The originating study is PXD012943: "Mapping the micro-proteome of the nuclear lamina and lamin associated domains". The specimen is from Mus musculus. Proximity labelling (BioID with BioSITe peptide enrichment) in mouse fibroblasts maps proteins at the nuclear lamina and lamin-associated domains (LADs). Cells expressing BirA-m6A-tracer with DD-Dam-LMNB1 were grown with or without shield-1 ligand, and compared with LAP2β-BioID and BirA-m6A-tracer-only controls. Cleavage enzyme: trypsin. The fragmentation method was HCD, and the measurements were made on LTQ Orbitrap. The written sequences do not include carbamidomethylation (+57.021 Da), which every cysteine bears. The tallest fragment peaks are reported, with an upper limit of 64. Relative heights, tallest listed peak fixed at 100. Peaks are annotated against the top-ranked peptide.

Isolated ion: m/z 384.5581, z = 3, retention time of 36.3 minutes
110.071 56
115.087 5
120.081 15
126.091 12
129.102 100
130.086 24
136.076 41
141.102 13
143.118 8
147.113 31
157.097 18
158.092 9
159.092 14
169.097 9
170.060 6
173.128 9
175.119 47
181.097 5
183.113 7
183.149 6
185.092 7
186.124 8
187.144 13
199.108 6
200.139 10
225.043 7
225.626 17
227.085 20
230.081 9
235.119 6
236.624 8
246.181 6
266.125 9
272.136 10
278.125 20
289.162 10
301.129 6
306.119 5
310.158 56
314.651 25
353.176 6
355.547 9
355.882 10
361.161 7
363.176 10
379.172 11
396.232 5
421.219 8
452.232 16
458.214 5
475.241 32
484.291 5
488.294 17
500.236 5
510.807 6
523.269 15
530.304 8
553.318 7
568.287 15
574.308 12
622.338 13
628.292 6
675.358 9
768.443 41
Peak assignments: 147.113 [y1 +K]; 246.181 [y2 +V]; 768.443 [y5 +PK(+226.08)A]; 484.291 [y7^2 +AK]; 355.547 [y8^3 +P]; 185.092 [b2 +SP]; 129.102 [y1-H2O]; 130.086 [y1-NH3]; 157.097 [a2]; 355.882 [y8^3 13C]
Assignment: SPAKPK(+226.08)AVK [40%]
Neutral mass: 1150.652 Da